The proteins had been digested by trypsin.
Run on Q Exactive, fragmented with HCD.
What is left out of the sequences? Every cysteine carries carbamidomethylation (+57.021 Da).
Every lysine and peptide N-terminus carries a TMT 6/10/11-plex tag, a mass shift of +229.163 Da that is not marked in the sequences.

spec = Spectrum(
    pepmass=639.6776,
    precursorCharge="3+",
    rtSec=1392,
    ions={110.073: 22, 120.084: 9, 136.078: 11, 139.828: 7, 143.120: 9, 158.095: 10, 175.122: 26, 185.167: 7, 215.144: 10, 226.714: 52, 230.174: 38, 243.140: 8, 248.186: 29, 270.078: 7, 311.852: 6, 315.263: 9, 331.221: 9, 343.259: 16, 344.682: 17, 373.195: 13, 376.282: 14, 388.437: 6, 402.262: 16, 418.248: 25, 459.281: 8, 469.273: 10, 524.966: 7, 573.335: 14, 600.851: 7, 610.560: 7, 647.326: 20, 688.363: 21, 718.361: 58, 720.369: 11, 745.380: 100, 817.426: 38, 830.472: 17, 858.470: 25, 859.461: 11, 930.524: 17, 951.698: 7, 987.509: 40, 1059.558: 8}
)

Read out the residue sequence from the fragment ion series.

The precursor sits at m/z 639.6776 with charge 3+, so the neutral mass is 1916.011 Da.

Here is the y series, read from the C-terminus and starting from water plus a proton (19.018):
y1 175.122: +156.104 = R
y 418.248: +243.126 = a mass that would fit R + S
y 647.326: +229.078 = a mass that would fit D + N
y 718.361: +71.035 = A
y 817.426: +99.065 = V
y 930.524: +113.098 = L/I
y 1059.558: +129.034 = E
Delta mass, final y ion to intact peptide (MH+): 857.46 = a stretch that the mass alone does not identify

Start at 1.007 (a proton) and follow the b series from the N-terminus:
b1 331.221: +330.214 = T with the terminal +229.16
b2 402.262: +71.041 = A
b3 459.281: +57.019 = G
b4 573.335: +114.054 = N
b5 688.363: +115.028 = D
b6 745.380: +57.017 = G
b7 858.470: +113.090 = L/I
b8 987.509: +129.039 = E

So far the sequence reads TAGNDGLELVA{229.078}{243.126}R, with masses in place of the unread parts. L = Leu or Ile.

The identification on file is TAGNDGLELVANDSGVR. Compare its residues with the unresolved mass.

Gap 229.078 -> ND (229.070)
Gap 243.126 -> SGV (243.122)
Its calculated mass is 1915.980 Da, and the precursor gives 1916.011.

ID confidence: secure, 99%
Ion assignments: y(1) (175.122) | y(4) (418.248) | y(6) (647.326) | y(7) (718.361) | y(8) (817.426) | y(9) (930.524) | y(10) (1059.558) | b(1) (331.221) | b(2) (402.262) | b(3) (459.281) | b(4) (573.335) | b(5) (688.363) | b(6) (745.380) | b(7) (858.470) | b(8) (987.509) | y(1)-NH3 (158.095) | a(7) (830.472) | internal LE-CO (215.144) | internal LE (243.140) | whole tag (230.174) | b(7) M+1 (859.461)